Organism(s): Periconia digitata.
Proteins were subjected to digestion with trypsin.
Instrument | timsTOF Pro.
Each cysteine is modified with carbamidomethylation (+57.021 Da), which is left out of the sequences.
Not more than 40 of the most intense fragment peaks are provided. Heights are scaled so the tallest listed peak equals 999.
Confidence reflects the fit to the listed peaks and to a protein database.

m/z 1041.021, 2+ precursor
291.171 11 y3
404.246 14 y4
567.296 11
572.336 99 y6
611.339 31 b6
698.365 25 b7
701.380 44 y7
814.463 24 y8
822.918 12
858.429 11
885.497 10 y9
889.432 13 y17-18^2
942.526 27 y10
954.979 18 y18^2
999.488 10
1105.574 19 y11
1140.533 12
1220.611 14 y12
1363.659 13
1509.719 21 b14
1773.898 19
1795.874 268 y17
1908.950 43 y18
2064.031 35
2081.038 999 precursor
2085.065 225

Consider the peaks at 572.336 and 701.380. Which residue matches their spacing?
The gap is 129.044, which matches glutamate (E), residue mass 129.043.

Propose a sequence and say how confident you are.
1) ATLPDLSYDYGALEPAISGK (99%)

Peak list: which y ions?
y3, y4, y6, y7, y8, y9, y10, y11, y12, y17 and y18.

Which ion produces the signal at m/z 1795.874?
m/z 1795.874 is labelled y17, which refers to the last 17 residues (PDLSYDYGALEPAISGK), charge 1+.